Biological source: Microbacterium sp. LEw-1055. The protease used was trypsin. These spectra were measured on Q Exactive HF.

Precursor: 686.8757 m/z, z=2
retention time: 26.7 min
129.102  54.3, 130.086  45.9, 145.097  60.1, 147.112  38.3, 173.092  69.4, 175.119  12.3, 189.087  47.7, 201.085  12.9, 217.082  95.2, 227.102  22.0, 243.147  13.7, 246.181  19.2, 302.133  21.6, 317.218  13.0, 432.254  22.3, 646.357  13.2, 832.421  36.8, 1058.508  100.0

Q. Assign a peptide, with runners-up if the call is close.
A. TAEAQNKVVDAVK [99%]

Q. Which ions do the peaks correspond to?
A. y1-H2O at 129.102 | y1-NH3 at 130.086 | a2 at 145.097 | y1 at 147.112 | b2 at 173.092 | internal AE at 201.085 | internal NK at 243.147 | y2 at 246.181 | b3 at 302.133 | y3 at 317.218

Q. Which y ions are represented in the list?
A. y1, y2 and y3.

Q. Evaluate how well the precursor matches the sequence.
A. Calculated m/z: 686.8752; error: +0.8 ppm.

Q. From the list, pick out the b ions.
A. b2 and b3.

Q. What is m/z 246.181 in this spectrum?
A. m/z 246.181 is y2: the last 2 residues (VK), charge 1+.